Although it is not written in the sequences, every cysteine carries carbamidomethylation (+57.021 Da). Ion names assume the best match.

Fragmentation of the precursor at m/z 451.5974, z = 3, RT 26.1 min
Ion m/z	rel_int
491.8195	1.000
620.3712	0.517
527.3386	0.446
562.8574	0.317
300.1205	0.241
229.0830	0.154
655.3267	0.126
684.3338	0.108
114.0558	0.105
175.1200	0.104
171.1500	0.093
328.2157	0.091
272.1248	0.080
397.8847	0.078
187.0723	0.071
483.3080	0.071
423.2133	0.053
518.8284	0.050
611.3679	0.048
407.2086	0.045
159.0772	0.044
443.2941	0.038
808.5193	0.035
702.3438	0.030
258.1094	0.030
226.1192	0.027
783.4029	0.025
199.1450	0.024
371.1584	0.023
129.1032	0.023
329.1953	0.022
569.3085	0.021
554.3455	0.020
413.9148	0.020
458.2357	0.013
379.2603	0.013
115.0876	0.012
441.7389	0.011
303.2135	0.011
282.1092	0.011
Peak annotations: {"114.0558": "b1", "159.0772": "internal-DA-28", "175.1200": "y1", "187.0723": "internal-DA", "226.1192": "internal-PQ", "229.0830": "b2", "258.1094": "internal-DAA", "272.1248": "a3", "282.1092": "b3-18", "300.1205": "b3", "303.2135": "y2", "371.1584": "b4", "379.2603": "y6^2+", "413.9148": "y11^3+", "443.2941": "y7^2+", "483.3080": "y8-17^2+", "491.8195": "y8^2+", "518.8284": "y9-17^2+", "527.3386": "y9^2+", "554.3455": "y10-17^2+", "562.8574": "y10^2+", "611.3679": "y11-18^2+", "620.3712": "y11^2+"}
Match: [Acetyl]-ADAAPQLGKRKR (confidence 0.99)
Protein: m7GpppX diphosphatase (DCPS, Q96C86)
Measured neutral mass: 1351.770 Da

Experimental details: Material from Homo sapiens was analysed. Digestion was done with trypsin. Acquired with HCD fragmentation.